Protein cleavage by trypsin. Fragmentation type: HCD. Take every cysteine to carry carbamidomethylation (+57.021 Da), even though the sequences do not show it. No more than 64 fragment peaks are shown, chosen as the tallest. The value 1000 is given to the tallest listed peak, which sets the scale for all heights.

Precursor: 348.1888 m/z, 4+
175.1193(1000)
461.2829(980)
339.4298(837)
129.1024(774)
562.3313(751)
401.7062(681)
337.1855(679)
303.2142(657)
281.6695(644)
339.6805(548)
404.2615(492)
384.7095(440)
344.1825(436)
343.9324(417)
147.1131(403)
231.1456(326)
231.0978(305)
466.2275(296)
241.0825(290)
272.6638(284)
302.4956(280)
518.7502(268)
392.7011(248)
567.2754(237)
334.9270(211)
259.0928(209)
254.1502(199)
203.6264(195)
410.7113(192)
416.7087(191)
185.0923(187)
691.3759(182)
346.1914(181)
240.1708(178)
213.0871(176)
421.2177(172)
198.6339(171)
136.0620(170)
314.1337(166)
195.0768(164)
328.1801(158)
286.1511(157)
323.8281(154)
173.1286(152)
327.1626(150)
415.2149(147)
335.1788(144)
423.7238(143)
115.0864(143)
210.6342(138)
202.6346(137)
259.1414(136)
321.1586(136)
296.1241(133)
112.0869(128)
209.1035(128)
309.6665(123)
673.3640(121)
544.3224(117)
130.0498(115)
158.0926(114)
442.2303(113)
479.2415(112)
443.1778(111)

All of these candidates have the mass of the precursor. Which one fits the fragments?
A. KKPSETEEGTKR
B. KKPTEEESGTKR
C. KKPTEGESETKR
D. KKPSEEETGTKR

Candidate D: KKPSEEETGTKR.

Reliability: 99%
Ions assigned: imm R-NH3 112.0869 | b2^2 129.1024 | y1-NH3 158.0926 | y1 175.1193 | PS internal 185.0923 | y3^2 202.6346 | ET-H2O internal 213.0871 | ET internal 231.0978 | y4^2 231.1456 | b2-NH3 240.1708 | EE-H2O internal 241.0825 | EE internal 259.0928 | y5-H2O^2 272.6638 | y5^2 281.6695 | PSE-H2O internal 296.1241 | y2 303.2142 | PSE internal 314.1337 | y6-H2O^2 337.1855 | prec-NH3^4 343.9324 | prec-NH3^4+i 344.1825 | y6^2 346.1914 | y7-H2O^2 401.7062 | y3 404.2615 | y7^2 410.7113 | y11^3 421.2177 | KPSE internal 442.2303 | PSEE internal 443.1778 | y4 461.2829 | y8-H2O^2 466.2275 | y9^2 518.7502 | y5-H2O 544.3224 | y5 562.3313 | y10^2 567.2754 | y6-H2O 673.3640 | y6 691.3759